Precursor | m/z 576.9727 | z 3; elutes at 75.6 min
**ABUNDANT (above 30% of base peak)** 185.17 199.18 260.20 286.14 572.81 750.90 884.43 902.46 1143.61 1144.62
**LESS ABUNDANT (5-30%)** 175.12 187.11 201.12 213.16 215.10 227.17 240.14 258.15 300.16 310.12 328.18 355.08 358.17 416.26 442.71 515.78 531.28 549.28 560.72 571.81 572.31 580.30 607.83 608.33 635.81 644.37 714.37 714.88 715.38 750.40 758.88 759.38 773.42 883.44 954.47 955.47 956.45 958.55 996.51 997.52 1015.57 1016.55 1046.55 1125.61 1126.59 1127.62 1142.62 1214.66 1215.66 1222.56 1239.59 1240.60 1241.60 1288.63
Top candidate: LVDIEEKEELDLQR [high]
Mods: none; Elemental formula: C74H125N19O28; Theoretical neutral mass: 1727.8941 Da; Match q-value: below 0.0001; Protein: Ras GTPase-activating protein 4 (Rasa4, Q6PFQ7); Location: 545-558; Organism: Mus musculus; Residues whose order the peaks leave open: L1-V2, L12-Q13
Marked peaks: {"185.17": "a2", "902.46": "y7", "759.38": "y12²⁺ iso1", "758.88": "y12²⁺", "175.12": "y1", "416.26": "y3", "773.42": "y6", "644.37": "y5", "635.81": "y10-H2O²⁺", "531.28": "y4", "1288.63": "y10", "515.78": "y8²⁺", "580.30": "y9²⁺", "328.18": "b3", "213.16": "b2"}

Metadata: Sample: Mus musculus. The sample was digested using trypsin. Which instrument and fragmentation? Orbitrap Exploris 480 and HCD.